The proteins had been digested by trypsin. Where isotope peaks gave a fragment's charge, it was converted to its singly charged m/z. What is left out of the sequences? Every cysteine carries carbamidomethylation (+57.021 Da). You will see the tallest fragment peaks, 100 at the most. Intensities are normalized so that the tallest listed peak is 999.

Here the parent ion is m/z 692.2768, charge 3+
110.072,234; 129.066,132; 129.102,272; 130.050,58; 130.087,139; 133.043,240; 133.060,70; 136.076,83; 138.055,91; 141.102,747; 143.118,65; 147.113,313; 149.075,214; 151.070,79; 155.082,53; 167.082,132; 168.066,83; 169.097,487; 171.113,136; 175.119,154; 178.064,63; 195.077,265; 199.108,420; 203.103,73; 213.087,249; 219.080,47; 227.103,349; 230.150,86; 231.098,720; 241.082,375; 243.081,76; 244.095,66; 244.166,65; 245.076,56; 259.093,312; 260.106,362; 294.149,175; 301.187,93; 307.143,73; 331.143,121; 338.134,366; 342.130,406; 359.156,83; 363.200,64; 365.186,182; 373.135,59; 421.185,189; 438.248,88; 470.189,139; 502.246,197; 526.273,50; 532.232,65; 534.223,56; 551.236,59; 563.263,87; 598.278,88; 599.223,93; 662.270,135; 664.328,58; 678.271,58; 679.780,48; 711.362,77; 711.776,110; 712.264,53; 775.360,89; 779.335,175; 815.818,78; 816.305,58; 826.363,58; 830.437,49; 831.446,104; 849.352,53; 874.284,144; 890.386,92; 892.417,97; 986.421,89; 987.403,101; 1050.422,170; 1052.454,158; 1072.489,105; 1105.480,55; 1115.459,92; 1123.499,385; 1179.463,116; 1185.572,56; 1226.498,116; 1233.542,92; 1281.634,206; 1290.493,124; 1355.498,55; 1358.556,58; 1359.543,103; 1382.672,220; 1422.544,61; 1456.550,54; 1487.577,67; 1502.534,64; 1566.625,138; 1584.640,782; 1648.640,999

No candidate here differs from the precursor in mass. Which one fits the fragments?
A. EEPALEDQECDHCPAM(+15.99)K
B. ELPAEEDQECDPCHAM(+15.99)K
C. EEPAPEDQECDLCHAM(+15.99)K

C. Matched b and y ion counts: 5 for A, 5 for B and 13 for C.

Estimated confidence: 0.99
Assigned peaks: 1648.640 is y13 | 1584.640 is y13-64 | 231.098 is a2 | 342.130 is PED internal | 241.082 is b2-18 | 338.134 is b3-18 | 147.113 is y1 | 259.093 is b2 | 129.102 is y1-18 | 133.043 is imm C(cam) | 110.072 is imm H | 502.246 is y4 | 365.186 is y3 | 294.149 is y2 | 1050.422 is y8 | 470.189 is PEDQ internal | 130.087 is y1-17 | 662.270 is y5 | 1290.493 is y10-17 | 1179.463 is y9 | 711.776 is y11^2+ | 301.187 is y3-64 | 890.386 is y7 | 1115.459 is y9-64 | 775.360 is y6 | 986.421 is y8-64 | 598.278 is y5-64 | 438.248 is y4-64 | 230.150 is y2-64 | 815.818 is y13-18^2+ | 711.362 is y6-64 | 1422.544 is y11 | 373.135 is EDQ internal | 816.305 is y13-17^2+ | 1358.556 is y11-64 | 679.780 is y11-64^2+